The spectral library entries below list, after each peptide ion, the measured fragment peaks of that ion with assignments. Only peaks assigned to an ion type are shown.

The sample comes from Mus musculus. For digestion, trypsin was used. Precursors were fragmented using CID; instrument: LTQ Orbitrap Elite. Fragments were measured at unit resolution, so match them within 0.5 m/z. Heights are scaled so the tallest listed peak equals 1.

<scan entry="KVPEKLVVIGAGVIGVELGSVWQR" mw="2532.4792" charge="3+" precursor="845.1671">
<mz>489.25 645.93 675.37 676.26 702.78 731.01 732.48 733.48 780.85 794.51 821.43 901.46 930.52 973.69 974.56 975.54 1023.15 1040.67 1073.56 1116.42 1130.80 1180.44</mz>
<intensity>0.315 0.205 0.556 0.136 0.457 0.234 0.867 0.315 0.668 0.217 0.822 0.202 1.000 0.304 0.463 0.164 0.216 0.135 0.170 0.287 0.299 0.241</intensity>
<ann>"y3" "b13(2+)" "y5" "y5 13C" "b14(2+)" "b15(2+)" "y6" "y6 13C" "b16(2+)" "b7" "y16(2+)" "b18(2+)" "b19(2+)" "b20(2+)" "y8" "y8 13C" "b21(2+)" "y20(2+)" "y9" "b22(2+)" "y10" "b23(2+)"</ann>
</scan>
Conf.: confident